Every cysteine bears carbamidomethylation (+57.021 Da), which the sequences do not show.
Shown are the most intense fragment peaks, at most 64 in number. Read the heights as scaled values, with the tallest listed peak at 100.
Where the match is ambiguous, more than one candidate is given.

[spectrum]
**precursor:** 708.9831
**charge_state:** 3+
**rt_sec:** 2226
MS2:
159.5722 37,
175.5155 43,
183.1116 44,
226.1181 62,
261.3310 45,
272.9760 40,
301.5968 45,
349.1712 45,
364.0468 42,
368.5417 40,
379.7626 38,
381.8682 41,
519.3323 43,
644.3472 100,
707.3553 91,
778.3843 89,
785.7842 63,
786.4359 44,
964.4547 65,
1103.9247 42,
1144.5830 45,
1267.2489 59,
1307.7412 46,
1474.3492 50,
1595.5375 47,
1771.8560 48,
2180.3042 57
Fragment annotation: y3 +SDK (349.1712), y7 (707.3553), y8 +A (778.3843), y10 +DA (964.4547)
Call: AAVCADTQTNEDAASGTLSDK
Confidence: 0.60

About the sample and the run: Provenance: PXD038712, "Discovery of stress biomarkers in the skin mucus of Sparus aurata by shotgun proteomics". The sample analysed here came from Sparus aurata. Gilthead seabream were exposed to mild and more intense levels of different stressors (overcrowding, repeated net-handling, hypoxia) in triplicate tanks, with four fish per tank sampled. Skin mucus proteomes were profiled by shotgun proteomics to find minimally invasive stress biomarkers and stress-related pathway changes. Conditions of this sample: material: skin mucus; treatment: hypoxia. The sample was digested using trypsin. Instrument: Q Exactive.